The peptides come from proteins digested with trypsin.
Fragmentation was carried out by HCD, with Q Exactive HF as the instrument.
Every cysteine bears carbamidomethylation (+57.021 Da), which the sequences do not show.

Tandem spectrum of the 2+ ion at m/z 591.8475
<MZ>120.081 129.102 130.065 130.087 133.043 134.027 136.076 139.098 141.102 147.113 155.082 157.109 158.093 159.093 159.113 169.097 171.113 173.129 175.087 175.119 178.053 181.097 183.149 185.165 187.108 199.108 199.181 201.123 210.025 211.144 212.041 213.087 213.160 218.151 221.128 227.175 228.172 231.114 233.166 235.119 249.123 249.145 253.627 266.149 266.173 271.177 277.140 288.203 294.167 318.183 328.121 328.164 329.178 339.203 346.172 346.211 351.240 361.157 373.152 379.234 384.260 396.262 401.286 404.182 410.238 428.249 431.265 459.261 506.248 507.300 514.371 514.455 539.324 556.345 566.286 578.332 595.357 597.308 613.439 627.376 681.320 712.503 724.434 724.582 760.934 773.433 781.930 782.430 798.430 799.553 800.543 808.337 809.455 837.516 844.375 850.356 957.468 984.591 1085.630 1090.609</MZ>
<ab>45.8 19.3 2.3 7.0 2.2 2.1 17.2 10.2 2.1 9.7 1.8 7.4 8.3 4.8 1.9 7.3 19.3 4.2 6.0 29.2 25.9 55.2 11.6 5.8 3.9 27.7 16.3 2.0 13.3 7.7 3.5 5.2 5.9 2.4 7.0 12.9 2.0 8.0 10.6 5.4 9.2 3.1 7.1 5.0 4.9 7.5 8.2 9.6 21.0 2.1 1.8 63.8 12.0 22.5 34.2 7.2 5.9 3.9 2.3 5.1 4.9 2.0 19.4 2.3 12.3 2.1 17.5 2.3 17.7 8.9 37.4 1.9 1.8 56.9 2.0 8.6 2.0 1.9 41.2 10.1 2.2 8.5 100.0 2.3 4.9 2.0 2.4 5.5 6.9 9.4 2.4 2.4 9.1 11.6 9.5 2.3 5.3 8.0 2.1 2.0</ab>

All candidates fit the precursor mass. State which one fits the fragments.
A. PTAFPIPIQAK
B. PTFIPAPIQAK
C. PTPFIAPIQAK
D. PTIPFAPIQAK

The answer is B.

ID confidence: high
Annotation: 120.081 [immonium F]; 129.102 [y1-H2O]; 130.087 [y1-NH3]; 141.102 [internal-PA-CO]; 147.113 [y1]; 169.097 [internal-PA]; 171.113 [a2]; 181.097 [b2-H2O]; 183.149 [internal-IP-CO]; 199.108 [b2]; 201.123 [y2-NH3]; 211.144 [internal-IP]; 218.151 [y2]; 221.128 [internal-TF-CO]; 231.114 [internal-TF-H2O]; 249.123 [internal-TF]; 266.149 [internal-PAP]; 318.183 [a3]; 328.164 [b3-H2O]; 329.178 [y3-NH3]; 339.203 [internal-PIQ]; 346.172 [b3]; 346.211 [y3]; 379.234 [internal-IPAP]; 410.238 [internal-APIQ]; 431.265 [a4]; 459.261 [b4]; 539.324 [y5-NH3]; 556.345 [y5]; 578.332 [internal-PAPIQA]; 627.376 [y6]; 724.434 [y7]; 837.516 [y8]; 984.591 [y9]; 1085.630 [y10]